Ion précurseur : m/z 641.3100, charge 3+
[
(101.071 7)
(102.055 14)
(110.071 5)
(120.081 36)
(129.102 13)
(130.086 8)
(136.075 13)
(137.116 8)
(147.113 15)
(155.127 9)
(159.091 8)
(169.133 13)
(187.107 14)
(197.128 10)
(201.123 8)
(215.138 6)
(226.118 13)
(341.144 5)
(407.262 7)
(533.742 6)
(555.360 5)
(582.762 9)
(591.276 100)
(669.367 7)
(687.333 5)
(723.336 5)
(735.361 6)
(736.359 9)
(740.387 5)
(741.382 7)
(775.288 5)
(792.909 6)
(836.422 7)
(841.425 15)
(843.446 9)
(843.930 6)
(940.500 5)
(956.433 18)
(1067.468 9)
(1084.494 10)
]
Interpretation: PDNWKVPQDGDFDFLK as its M+1 isotope (0.90)
Modifications: none
Monoisotopic mass: 1919.9054 Da
Explained intensity: 69%
Protein: Serine/threonine-protein kinase 3 (STK3, Q13188)
Residues: 426-441
Precursor neutral mass: 1920.908 Da (M+1 peak)
Peak labels: 101.07 imm(Q); 120.08 imm(F); 129.10 y1-H2O; 130.09 y1-NH3; 147.11 y1; 159.09 imm(W); 169.13 int. VP-CO; 197.13 int. VP; 226.12 int. PQ; 341.14 int. PQD; 407.26 y3; 533.74 y9-H2O(2+); 582.76 y10-NH3(2+); 591.28 y10(2+); 669.37 y5; 723.34 b6-NH3; 740.39 b6; 841.43 y7; 956.43 y8; 1067.47 y9-NH3; 1084.49 y9

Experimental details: Species sampled: Homo sapiens. MS2 fragmentation method: HCD.